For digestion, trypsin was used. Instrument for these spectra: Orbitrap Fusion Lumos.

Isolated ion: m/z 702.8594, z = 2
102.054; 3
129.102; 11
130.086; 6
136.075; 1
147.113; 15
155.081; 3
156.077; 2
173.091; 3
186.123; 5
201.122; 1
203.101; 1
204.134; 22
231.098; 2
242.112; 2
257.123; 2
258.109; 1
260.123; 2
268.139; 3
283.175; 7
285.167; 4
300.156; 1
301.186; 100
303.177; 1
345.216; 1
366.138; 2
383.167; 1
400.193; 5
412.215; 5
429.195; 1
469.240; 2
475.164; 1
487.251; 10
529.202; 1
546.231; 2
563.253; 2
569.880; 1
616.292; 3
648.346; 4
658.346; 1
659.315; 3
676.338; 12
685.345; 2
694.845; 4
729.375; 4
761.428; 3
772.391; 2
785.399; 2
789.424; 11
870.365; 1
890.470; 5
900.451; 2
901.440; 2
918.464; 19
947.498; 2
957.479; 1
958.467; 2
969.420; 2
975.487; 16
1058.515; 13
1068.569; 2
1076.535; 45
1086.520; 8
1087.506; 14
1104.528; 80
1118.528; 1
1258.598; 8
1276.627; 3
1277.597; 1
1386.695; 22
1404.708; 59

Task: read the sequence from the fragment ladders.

Precursor m/z 702.8594, charge 2+, neutral mass 1403.704 Da.

Start at 19.018 (water plus a proton) and follow the y series from the C-terminus:
y1 147.113: +128.095 = K
y2 204.134: +57.021 = G
y3 301.186: +97.052 = P
y? 487.251: +186.065 = a gap consistent with W, or A + D, or E + G
y? 616.292: +129.041 = E
y? 729.375: +113.083 = L/I
MH+ minus the last y ion: 675.34 = unidentified residues

Reading the b ions from the N-terminus, with a proton (1.007) as the start:
b2 285.167: +284.160 = a gap consistent with Q + R
b3 400.193: +115.026 = D
b4 563.253: +163.060 = Y
b5 676.338: +113.085 = L/I
b6 789.424: +113.086 = L/I
b7 918.464: +129.040 = E
b8 975.487: +57.023 = G
b9 1104.528: +129.041 = E
b11 1258.598: +154.070 = a gap consistent with G + P
Last b -> MH+ - H2O (whole peptide): 128.10 = K

What the steps support is <284.160>DYLLEGEPGK; they leave the rest open. I and L are not distinguished.

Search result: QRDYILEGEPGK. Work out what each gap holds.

284.160 Da is QR, whose residues add up to 284.160.
Calculated mass 1403.704 Da; observed 1403.704 Da.

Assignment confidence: firm
Matched peaks: y1+ = 147.113; y2+ = 204.134; y3+ = 301.186; y5+ = 487.251; y6+ = 616.292; y7+ = 729.375; b2+ = 285.167; b3+ = 400.193; b4+ = 563.253; b5+ = 676.338; b6+ = 789.424; b7+ = 918.464; b8+ = 975.487; b9+ = 1104.528; b11+ = 1258.598; y1-H2O+ = 129.102; y1-NH3+ = 130.086; y2-H2O+ = 186.123; y3-H2O+ = 283.175; y4-H2O+ = 412.215; y5-H2O+ = 469.240; b2-NH3+ = 268.139; b3-NH3+ = 383.167; b4-NH3+ = 546.231; b5-NH3+ = 659.315; b6-NH3+ = 772.391; b7-H2O+ = 900.451; b7-NH3+ = 901.440; b8-H2O+ = 957.479; b8-NH3+ = 958.467; b9-H2O+ = 1086.520; b9-NH3+ = 1087.506; a5+ = 648.346; a6+ = 761.428; a7+ = 890.470; a8+ = 947.498; a9+ = 1076.535; p+ = 1404.708; internal PG = 155.081; internal LEG = 300.156; internal LEGE = 429.195; immonium E = 102.054; immonium Y = 136.075